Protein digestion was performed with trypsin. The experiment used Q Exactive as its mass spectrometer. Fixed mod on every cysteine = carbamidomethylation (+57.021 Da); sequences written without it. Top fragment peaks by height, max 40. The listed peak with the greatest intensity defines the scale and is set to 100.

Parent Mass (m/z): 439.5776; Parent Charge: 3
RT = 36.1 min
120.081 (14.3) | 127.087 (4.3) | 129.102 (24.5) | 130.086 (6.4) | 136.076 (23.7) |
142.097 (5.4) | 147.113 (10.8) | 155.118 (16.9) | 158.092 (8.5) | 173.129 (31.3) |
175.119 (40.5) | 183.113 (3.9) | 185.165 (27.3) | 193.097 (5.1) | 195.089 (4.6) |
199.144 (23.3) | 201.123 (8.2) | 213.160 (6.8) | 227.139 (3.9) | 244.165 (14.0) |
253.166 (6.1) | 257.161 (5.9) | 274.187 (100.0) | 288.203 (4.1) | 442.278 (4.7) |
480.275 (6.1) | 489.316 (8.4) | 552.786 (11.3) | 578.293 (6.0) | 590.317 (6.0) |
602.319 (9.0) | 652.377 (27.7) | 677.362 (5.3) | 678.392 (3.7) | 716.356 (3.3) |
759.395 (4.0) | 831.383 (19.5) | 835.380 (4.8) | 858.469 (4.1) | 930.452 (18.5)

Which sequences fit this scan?
IVIRDTTEDVR [99%]

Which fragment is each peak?
274.19: y2+
175.12: y1+
185.17: a2+
552.79: y9++
602.32: y10++
158.09: y1-NH3+
213.16: b2+
257.16: y2-NH3+
835.38: y7+